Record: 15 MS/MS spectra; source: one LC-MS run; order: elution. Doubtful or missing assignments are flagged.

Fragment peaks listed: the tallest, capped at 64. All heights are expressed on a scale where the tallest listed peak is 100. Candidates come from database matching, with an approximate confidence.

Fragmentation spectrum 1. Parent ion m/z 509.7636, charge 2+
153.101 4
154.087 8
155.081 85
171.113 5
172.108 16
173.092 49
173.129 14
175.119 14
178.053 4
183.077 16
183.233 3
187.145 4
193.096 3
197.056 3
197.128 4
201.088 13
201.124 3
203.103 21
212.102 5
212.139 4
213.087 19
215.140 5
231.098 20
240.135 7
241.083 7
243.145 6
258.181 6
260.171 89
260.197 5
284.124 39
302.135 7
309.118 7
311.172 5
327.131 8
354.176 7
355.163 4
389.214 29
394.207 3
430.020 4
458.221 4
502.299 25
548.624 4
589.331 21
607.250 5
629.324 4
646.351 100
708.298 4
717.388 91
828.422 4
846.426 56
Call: ATEAGSLEAR[Methyl], probability 75%; else ATEAGSLE[Methyl]AR, probability 5%
Localization is not certain.
Peak assignments for the first candidate: 260.171 -> y2, 389.214 -> y3, 502.299 -> y4, 589.331 -> y5, 646.351 -> y6, 717.388 -> y7, 846.426 -> y8, 173.092 -> b2, 302.135 -> b3, 172.108 -> y1-17, 243.145 -> y2-17, 629.324 -> y6-17, 828.422 -> y8-18, 155.081 -> b2-18, 284.124 -> b3-18, 355.163 -> b4-18, 173.129 -> int. SL-28, 183.077 -> int. EA-18, 201.088 -> int. EA, 201.124 -> int. SL, 203.103 -> int. TE-28, 213.087 -> int. TE-18, 231.098 -> int. TE

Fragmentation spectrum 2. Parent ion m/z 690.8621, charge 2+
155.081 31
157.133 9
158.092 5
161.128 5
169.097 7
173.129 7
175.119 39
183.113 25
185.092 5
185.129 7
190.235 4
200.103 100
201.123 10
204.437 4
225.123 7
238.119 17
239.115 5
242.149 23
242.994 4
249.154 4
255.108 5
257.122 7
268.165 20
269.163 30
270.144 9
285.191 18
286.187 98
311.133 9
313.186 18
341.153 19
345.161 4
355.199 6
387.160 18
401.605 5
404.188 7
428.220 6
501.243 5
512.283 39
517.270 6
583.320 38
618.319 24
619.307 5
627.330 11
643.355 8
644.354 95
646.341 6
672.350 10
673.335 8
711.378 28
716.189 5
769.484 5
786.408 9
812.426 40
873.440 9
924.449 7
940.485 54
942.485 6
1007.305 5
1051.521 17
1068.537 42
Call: GAALQQTQAPEPR[Methyl], probability 65%; else GAALQQTQAPE[Methyl]PR, probability 5%
Localization is not certain.
Peak assignments for the first candidate: 286.187 -> y2, 512.283 -> y4, 583.320 -> y5, 711.378 -> y6, 812.426 -> y7, 940.485 -> y8, 1068.537 -> y9, 200.103 -> b3, 313.186 -> b4, 269.163 -> y2-17, 1051.521 -> y9-17, 618.319 -> y11-17^2+, 285.191 -> a4, 157.133 -> int. AL-28, 169.097 -> int. AP, 185.129 -> int. AL, 242.149 -> int. LQ, 257.122 -> int. QQ

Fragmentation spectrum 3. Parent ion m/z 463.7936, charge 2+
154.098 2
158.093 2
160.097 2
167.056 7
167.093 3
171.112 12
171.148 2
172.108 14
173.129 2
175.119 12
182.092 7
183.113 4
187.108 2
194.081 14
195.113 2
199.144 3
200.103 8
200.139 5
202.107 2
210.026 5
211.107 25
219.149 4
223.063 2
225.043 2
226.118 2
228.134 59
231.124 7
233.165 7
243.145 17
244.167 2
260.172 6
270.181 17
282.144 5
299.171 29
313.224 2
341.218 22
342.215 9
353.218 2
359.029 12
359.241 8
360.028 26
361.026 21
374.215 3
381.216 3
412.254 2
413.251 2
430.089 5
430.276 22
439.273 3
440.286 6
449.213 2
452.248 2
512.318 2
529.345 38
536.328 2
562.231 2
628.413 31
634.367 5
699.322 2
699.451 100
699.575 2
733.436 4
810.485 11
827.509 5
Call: VQAVVAVAR[Methyl], probability 55%
Peak assignments: 260.172 -> y2, 359.241 -> y3, 430.276 -> y4, 529.345 -> y5, 628.413 -> y6, 699.451 -> y7, 827.509 -> y8, 228.134 -> b2, 299.171 -> b3, 172.108 -> y1-17, 243.145 -> y2-17, 342.215 -> y3-17, 413.251 -> y4-17, 512.318 -> y5-17, 810.485 -> y8-17, 211.107 -> b2-17, 282.144 -> b3-17, 381.216 -> b4-17, 200.139 -> a2, 171.112 -> int. AV, 171.148 -> int. VV-28, 199.144 -> int. VV, 200.103 -> int. QA, 270.181 -> int. AVV, 341.218 -> int. AVVA

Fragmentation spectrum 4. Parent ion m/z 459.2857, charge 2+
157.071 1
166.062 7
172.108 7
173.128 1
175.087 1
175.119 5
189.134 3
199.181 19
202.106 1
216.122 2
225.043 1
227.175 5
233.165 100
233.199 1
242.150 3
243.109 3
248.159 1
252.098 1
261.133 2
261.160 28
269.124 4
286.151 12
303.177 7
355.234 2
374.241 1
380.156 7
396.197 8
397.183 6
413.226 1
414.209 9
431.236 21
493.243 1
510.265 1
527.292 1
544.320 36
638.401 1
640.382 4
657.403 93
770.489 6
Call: FILIQNR[Methyl], probability 90%
Peak assignments: 189.134 -> y1, 303.177 -> y2, 431.236 -> y3, 544.320 -> y4, 657.403 -> y5, 770.489 -> y6, 261.160 -> b2, 374.241 -> b3, 172.108 -> y1-17, 286.151 -> y2-17, 413.226 -> y3-18, 414.209 -> y3-17, 527.292 -> y4-17, 640.382 -> y5-17, 233.165 -> a2, 199.181 -> int. IL-28, 227.175 -> int. IL, 242.150 -> int. IQ, 243.109 -> int. QN, 355.234 -> int. LIQ

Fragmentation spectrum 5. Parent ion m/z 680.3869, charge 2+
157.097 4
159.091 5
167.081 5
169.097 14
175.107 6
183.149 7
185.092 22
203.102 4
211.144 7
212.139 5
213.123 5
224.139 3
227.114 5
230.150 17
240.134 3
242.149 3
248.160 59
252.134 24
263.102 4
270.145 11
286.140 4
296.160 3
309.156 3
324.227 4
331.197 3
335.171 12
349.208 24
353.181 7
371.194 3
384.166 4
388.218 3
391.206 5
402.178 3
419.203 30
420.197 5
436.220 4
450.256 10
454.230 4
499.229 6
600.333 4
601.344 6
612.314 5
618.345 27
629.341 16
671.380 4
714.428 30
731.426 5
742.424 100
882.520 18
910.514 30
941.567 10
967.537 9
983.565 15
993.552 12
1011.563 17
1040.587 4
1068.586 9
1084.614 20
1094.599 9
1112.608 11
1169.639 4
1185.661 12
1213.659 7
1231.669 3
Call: [Formyl]-FSRPLLPATTTK, probability 80%; else FS[Formyl]RPLLPATTTK, probability 5%
Localization is not certain.
Peak assignments for the first candidate: 248.160 -> y2, 349.208 -> y3, 450.256 -> y4, 618.345 -> y6, 731.426 -> y7, 941.567 -> y9, 263.102 -> b2, 419.203 -> b3, 629.341 -> b5, 742.424 -> b6, 910.514 -> b8, 1011.563 -> b9, 1112.608 -> b10, 1213.659 -> b11, 230.150 -> y2-18, 331.197 -> y3-18, 600.333 -> y6-18, 402.178 -> b3-17, 499.229 -> b4-17, 612.314 -> b5-17, 993.552 -> b9-18, 1094.599 -> b10-18, 391.206 -> a3, 601.344 -> a5, 714.428 -> a6, 882.520 -> a8, 983.565 -> a9, 1084.614 -> a10, 1185.661 -> a11, 671.380 -> parent-18^2+, 169.097 -> int. PA, 175.107 -> int. TT-28, 183.149 -> int. PL-28, 185.092 -> int. TT-18, 203.102 -> int. TT, 211.144 -> int. PL, 252.134 -> int. PAT-18, 270.145 -> int. PAT, 324.227 -> int. PLL, 371.194 -> int. PATT

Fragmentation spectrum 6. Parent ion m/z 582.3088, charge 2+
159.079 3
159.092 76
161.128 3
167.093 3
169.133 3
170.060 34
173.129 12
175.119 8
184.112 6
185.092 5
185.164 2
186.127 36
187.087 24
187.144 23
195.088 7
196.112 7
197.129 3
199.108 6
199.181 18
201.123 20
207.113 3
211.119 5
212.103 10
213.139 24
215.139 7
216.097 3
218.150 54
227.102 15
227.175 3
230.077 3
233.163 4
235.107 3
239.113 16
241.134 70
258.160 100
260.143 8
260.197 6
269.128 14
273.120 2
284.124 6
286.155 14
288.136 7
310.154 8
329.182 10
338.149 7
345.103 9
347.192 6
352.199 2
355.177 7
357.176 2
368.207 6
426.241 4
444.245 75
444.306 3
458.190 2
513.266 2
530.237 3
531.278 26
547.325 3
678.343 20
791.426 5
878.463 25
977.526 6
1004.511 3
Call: none found

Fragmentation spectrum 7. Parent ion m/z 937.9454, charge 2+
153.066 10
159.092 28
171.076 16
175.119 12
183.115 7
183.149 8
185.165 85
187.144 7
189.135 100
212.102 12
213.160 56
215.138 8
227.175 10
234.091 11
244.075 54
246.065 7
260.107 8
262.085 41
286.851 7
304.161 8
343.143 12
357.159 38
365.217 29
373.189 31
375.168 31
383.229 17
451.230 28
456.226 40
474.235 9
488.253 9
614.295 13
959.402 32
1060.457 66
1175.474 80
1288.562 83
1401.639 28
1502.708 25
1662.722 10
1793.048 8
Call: LVC[Carbamidomethyl]TILDTC[Carbamidomethyl]GQYFDR[Methyl], probability 45%; else LVC[Carbamidomethyl]TILDTC[Carbamidomethyl]GQYFD[Methyl]R, probability 45%
Localization is not certain.
Peak assignments for the first candidate: 189.135 -> y1, 304.161 -> y2, 451.230 -> y3, 614.295 -> y4, 959.402 -> y7, 1060.457 -> y8, 1175.474 -> y9, 1288.562 -> y10, 1401.639 -> y11, 1502.708 -> y12, 1662.722 -> y13, 213.160 -> b2, 373.189 -> b3, 474.235 -> b4, 456.226 -> b4-18, 185.165 -> a2, 187.144 -> int. TI-28, 215.138 -> int. TI, 227.175 -> int. IL, 234.091 -> int. C[Carbamidomethyl]T-28, 244.075 -> int. C[Carbamidomethyl]T-18, 260.107 -> int. VC[Carbamidomethyl], 262.085 -> int. C[Carbamidomethyl]T, 357.159 -> int. C[Carbamidomethyl]TI-18, 375.168 -> int. C[Carbamidomethyl]TI, 488.253 -> int. C[Carbamidomethyl]TIL

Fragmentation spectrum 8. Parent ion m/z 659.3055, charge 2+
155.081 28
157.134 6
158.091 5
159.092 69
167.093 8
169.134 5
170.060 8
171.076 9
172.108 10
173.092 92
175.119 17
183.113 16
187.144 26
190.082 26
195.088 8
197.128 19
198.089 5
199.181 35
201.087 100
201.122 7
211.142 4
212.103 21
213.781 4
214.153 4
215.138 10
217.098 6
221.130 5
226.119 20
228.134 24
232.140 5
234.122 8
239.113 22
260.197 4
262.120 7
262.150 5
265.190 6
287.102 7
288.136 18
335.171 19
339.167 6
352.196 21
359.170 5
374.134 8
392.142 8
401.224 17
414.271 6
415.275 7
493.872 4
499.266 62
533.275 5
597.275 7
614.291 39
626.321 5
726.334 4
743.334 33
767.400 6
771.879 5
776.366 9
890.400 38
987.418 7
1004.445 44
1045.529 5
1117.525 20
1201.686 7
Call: AELNFEDFYR[Methyl], probability 35%
Peak assignments: 352.196 -> y2, 499.266 -> y3, 614.291 -> y4, 743.334 -> y5, 890.400 -> y6, 1004.445 -> y7, 1117.525 -> y8, 201.087 -> b2, 172.108 -> y1-17, 335.171 -> y2-17, 987.418 -> y7-17, 173.092 -> a2, 228.134 -> int. LN, 374.134 -> int. FED-18, 392.142 -> int. FED

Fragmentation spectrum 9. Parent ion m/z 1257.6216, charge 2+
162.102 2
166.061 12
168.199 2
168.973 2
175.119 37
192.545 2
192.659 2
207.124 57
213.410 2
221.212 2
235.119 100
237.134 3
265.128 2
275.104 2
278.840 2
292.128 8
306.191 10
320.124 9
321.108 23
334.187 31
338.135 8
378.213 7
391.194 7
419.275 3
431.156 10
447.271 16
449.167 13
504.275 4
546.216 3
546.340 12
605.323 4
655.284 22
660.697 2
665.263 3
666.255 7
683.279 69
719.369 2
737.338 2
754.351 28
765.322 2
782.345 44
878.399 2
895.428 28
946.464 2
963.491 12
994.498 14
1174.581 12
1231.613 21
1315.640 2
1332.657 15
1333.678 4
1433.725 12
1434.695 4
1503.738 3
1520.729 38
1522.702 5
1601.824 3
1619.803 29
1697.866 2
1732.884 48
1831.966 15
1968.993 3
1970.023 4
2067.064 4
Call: [Formyl]-EYQPHVIVSTTGPNPFNTLTDR, probability 85%
Peak assignments: 175.119 -> y1, 391.194 -> y3, 504.275 -> y4, 605.323 -> y5, 719.369 -> y6, 963.491 -> y8, 1174.581 -> y10, 1231.613 -> y11, 1332.657 -> y12, 1520.729 -> y14, 1619.803 -> y15, 1732.884 -> y16, 1831.966 -> y17, 1968.993 -> y18, 321.108 -> b2, 449.167 -> b3, 546.216 -> b4, 683.279 -> b5, 782.345 -> b6, 895.428 -> b7, 994.498 -> b8, 946.464 -> y8-17, 1315.640 -> y12-17, 431.156 -> b3-18, 665.263 -> b5-18, 666.255 -> b5-17, 765.322 -> b6-17, 878.399 -> b7-17, 655.284 -> a5, 754.351 -> a6, 207.124 -> int. PH-28, 235.119 -> int. PH, 237.134 -> int. HV, 292.128 -> int. YQ, 334.187 -> int. PHV, 447.271 -> int. PHVI, 546.340 -> int. PHVIV

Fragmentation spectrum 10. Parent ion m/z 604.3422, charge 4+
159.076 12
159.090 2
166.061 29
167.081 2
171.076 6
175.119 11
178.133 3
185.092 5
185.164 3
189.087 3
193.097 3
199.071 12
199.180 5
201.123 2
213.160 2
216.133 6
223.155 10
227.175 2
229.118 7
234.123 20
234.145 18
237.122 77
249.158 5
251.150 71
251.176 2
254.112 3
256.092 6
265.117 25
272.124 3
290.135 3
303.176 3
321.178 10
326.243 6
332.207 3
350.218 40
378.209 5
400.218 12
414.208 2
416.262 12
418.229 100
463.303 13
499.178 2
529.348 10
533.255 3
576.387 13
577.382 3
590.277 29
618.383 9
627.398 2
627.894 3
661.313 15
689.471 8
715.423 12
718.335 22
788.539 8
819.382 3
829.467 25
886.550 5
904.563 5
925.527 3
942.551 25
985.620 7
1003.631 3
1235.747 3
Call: IHVLLLVLHGGTILDTGAGDPSSK at M+1, probability 99%
Peak assignments: 234.145 -> y2, 321.178 -> y3, 418.229 -> y4, 533.255 -> y5, 590.277 -> y6, 661.313 -> y7, 718.335 -> y8, 819.382 -> y9, 251.150 -> b2, 350.218 -> b3, 463.303 -> b4, 576.387 -> b5, 689.471 -> b6, 788.539 -> b7, 216.133 -> y2-18, 400.218 -> y4-18, 332.207 -> b3-18, 618.383 -> b12-18^2+, 223.155 -> a2, 159.076 -> int. GT, 167.081 -> int. PS-18, 185.092 -> int. PS, 185.164 -> int. VL-28, 199.180 -> int. LL-28, 201.123 -> int. LD-28, 213.160 -> int. VL, 227.175 -> int. LL, 229.118 -> int. LD, 254.112 -> int. PSS-18, 272.124 -> int. PSS, 326.243 -> int. VLL

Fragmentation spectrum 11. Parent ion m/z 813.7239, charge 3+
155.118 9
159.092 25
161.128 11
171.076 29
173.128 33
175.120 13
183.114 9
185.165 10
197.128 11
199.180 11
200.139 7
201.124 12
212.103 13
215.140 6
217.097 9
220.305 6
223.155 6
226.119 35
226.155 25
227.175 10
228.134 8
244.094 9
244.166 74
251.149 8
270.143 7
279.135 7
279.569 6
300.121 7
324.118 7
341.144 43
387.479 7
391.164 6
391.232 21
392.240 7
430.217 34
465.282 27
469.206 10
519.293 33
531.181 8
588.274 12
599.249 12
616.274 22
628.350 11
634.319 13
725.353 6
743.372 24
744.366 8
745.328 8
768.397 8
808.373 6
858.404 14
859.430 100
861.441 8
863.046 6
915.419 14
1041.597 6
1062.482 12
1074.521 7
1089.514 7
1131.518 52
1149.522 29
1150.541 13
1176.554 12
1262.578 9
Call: LTIHYDN[Deamidated]GFSISTEPQDGAFPK at M+1, probability 90%
Peak assignments: 244.166 -> y2, 391.232 -> y3, 519.293 -> y5, 634.319 -> y6, 859.430 -> y8, 430.217 -> y8^2+, 1089.514 -> y10, 1176.554 -> y11, 215.140 -> b2, 465.282 -> b4, 628.350 -> b5, 743.372 -> b6, 858.404 -> b7, 915.419 -> b8, 1062.482 -> b9, 1149.522 -> b10, 226.155 -> y2-18, 744.366 -> y7-18, 197.128 -> b2-18, 725.353 -> b6-18, 1131.518 -> b10-18, 173.128 -> int. SI-28, 183.114 -> int. SI-18, 201.124 -> int. SI, 223.155 -> int. IH-28, 226.119 -> int. PQ, 244.094 -> int. QD, 251.149 -> int. IH, 341.144 -> int. PQD, 391.164 -> int. DGAF, 469.206 -> int. PQDGA, 531.181 -> int. HYDN[Deamidated], 616.274 -> int. PQDGAF

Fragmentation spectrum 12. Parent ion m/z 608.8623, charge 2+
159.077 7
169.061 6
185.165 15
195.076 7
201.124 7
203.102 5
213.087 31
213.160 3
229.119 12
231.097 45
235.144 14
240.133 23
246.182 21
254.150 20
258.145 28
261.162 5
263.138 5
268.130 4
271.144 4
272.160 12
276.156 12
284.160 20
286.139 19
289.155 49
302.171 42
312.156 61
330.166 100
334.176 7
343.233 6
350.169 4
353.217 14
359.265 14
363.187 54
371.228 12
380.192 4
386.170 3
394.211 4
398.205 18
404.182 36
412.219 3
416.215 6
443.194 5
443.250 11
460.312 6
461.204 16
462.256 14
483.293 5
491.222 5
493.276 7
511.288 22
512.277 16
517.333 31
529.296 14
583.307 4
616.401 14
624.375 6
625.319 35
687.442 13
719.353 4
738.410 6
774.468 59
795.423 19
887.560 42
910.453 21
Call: [Formyl]-TTVISAVGTIVK, probability 85%
Peak assignments: 246.182 -> y2, 359.265 -> y3, 460.312 -> y4, 517.333 -> y5, 616.401 -> y6, 687.442 -> y7, 774.468 -> y8, 887.560 -> y9, 231.097 -> b2, 330.166 -> b3, 443.250 -> b4, 213.087 -> b2-18, 312.156 -> b3-18, 583.307 -> b6-18, 203.102 -> a2, 302.171 -> a3, 159.077 -> int. SA, 185.165 -> int. VI-28, 201.124 -> int. TV, 213.160 -> int. VI, 240.133 -> int. SAV-18, 254.150 -> int. ISA-18, 258.145 -> int. SAV, 272.160 -> int. ISA, 371.228 -> int. VISA

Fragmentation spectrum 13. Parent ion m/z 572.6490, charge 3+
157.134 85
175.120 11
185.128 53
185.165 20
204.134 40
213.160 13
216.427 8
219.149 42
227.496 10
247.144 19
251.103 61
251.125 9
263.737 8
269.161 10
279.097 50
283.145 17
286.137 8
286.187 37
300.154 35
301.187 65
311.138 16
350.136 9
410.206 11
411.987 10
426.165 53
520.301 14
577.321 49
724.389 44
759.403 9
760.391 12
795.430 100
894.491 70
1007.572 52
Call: LADYFVLVAFGPHPR[Methyl], probability 85%
Peak assignments: 286.187 -> y2, 520.301 -> y4, 577.321 -> y5, 724.389 -> y6, 795.430 -> y7, 894.491 -> y8, 1007.572 -> y9, 185.128 -> b2, 300.154 -> b3, 269.161 -> y2-17, 157.134 -> a2, 185.165 -> int. VL-28, 213.160 -> int. VL, 219.149 -> int. FV-28, 247.144 -> int. FV, 251.103 -> int. DY-28, 279.097 -> int. DY, 283.145 -> int. YF-28, 311.138 -> int. YF, 350.136 -> int. ADY, 410.206 -> int. YFV, 426.165 -> int. DYF

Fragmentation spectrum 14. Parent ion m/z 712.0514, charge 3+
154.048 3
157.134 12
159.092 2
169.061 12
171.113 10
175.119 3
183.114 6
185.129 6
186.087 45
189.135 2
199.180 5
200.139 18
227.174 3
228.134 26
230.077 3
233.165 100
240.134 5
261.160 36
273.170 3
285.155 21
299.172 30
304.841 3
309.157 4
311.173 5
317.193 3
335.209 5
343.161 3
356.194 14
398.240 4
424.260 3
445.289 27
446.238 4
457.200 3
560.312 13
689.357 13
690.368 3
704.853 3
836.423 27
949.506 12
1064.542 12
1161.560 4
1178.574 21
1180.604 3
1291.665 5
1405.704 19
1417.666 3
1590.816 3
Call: FLGQVAINLNDIFEDKQR[Methyl], probability 85%
Peak assignments: 189.135 -> y1, 317.193 -> y2, 445.289 -> y3, 560.312 -> y4, 689.357 -> y5, 836.423 -> y6, 949.506 -> y7, 1064.542 -> y8, 1178.574 -> y9, 1291.665 -> y10, 1405.704 -> y11, 261.160 -> b2, 446.238 -> b4, 1161.560 -> y9-17, 233.165 -> a2, 157.134 -> int. AI-28, 171.113 -> int. LG, 185.129 -> int. AI, 186.087 -> int. GQ, 200.139 -> int. QV-28, 228.134 -> int. QV, 230.077 -> int. ND, 285.155 -> int. GQV, 299.172 -> int. LGQ, 343.161 -> int. LND, 356.194 -> int. GQVA, 398.240 -> int. LGQV

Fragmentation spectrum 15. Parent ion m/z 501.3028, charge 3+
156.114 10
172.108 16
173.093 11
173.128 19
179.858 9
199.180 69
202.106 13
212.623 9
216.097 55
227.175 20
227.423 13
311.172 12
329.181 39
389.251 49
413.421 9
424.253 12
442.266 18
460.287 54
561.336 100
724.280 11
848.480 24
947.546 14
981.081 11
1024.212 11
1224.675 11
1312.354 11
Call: LISQIVSSITASLR[Methyl], probability 90%
Peak assignments: 389.251 -> y3, 460.287 -> y4, 561.336 -> y5, 848.480 -> y8, 947.546 -> y9, 227.175 -> b2, 442.266 -> b4, 172.108 -> y1-17, 424.253 -> b4-18, 199.180 -> a2, 173.093 -> int. TA, 216.097 -> int. SQ, 311.172 -> int. ISQ-18, 329.181 -> int. ISQ

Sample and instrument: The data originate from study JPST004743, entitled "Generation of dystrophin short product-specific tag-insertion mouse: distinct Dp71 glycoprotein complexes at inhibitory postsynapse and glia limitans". Organism(s): Mus musculus. Protease: trypsin. Acquisition: HCD on Q Exactive.